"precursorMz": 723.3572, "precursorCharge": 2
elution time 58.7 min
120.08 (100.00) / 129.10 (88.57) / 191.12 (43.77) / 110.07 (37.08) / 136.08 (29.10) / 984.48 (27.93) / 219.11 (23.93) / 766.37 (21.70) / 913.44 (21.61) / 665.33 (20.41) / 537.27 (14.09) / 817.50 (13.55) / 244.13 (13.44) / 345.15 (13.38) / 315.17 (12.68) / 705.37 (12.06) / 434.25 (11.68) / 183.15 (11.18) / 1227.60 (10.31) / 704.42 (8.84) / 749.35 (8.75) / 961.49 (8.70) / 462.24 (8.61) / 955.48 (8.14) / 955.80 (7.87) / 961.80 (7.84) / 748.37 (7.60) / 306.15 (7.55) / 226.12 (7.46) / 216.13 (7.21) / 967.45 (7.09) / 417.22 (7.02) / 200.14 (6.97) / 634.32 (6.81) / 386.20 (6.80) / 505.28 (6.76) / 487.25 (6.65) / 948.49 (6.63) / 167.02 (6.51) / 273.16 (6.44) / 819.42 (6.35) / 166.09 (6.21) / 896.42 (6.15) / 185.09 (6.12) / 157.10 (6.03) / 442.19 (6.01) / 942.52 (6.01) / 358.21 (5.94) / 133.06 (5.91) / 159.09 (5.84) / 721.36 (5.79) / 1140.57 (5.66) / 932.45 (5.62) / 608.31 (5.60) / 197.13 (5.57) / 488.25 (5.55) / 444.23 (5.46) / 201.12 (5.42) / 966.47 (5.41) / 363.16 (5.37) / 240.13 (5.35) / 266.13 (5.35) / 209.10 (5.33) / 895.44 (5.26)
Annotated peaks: 120.08: immonium F, 129.10: internal GV-CO, 191.12: a2, 984.48: y9, 219.11: b2, 766.37: y7, 913.44: y8, 665.33: y6, 537.27: y4, 244.13: internal SGV, 345.15: b4-H2O, 315.17: internal SGVA, 1227.60: y12, 749.35: y7-NH3, 462.24: b5, 748.37: y7-H2O, 306.15: b3, 226.12: internal SGV-H2O, 967.45: y9-NH3, 200.14: internal AK, 386.20: internal GAKE, 166.09: y1, 896.42: y8-NH3, 157.10: internal GV, 358.21: internal TGAK, 1140.57: y11, 608.31: y5, 444.23: b5-H2O, 966.47: y9-H2O, 895.44: y8-H2O
Top candidate: AFSGVAFTGAKENF [confident]
Modifications: none; Formula: C67H96N16O20; Calculated monoisotopic mass: 1444.6987 Da; Precursor mass error: +0.8 ppm; Intensity explained: 64%; Cleavages seen: 9 of 13; Source protein: Thymidylate kinase (DTYMK, P23919); Organism: Homo sapiens; Stretches of unproven order: A1-F2, G4-V5, K11-N13

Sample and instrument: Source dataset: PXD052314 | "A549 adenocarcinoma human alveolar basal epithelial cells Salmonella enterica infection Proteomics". The study's record names Escherichia coli and Homo sapiens. Sample conditions: strain: A549; material: cells. The peptides were not produced by a protease digestion step. Precursors were fragmented using HCD; instrument: Orbitrap Exploris 480.